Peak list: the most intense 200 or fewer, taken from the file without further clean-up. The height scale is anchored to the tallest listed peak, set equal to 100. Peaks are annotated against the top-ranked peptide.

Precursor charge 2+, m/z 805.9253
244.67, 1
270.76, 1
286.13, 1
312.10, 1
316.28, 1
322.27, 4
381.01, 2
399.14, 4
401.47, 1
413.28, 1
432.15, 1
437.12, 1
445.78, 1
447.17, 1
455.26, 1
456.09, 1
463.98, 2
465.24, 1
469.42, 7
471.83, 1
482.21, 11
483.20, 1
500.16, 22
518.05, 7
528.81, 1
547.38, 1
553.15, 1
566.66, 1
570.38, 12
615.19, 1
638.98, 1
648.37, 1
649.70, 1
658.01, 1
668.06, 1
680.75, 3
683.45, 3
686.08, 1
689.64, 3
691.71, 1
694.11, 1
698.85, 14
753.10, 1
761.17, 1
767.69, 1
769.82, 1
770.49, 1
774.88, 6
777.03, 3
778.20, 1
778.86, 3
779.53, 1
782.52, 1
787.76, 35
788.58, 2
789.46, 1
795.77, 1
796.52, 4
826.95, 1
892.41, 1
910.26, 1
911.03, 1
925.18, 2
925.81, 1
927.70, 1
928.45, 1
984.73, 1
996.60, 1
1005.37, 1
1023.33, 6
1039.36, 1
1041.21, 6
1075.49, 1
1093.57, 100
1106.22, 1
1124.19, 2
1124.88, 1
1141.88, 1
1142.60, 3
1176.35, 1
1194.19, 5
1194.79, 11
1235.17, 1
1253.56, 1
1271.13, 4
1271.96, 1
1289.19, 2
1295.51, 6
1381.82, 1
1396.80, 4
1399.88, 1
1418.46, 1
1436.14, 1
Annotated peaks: y2 at 322.27; y3 at 469.42; y4 at 570.38; y5 at 683.45; y6 at 796.52; y9 at 1093.57; y10 at 1194.79; y12 at 1396.80; y12^2 at 698.85; b5 at 518.05; b11 at 1142.60; b4-H2O at 399.14; b5-H2O at 500.16
Peptide: DVTTTPAELLTFFR
Chance of being right: 0.99
Could also be: none found
Mods: none; Molecular formula: C74H115N17O23; Error: +0.5 ppm; Matched intensity: 57%; Bonds covered: 8 of 13; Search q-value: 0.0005; Taxon: Oryza sativa; Precursor neutral mass: 1609.836 Da; Stretches of unproven order: D1-V2, P6-E8, F13-R14

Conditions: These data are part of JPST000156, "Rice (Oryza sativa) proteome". In terms of species, the sample is from Oryza sativa. The sample: material: undifferentiated cultured cells; extract: tryptic digest; fraction: SCX fraction 1. Enzymatic digestion was performed using trypsin. Source instrument: LTQ Orbitrap. Expect fragment mass errors of up to 0.5 m/z.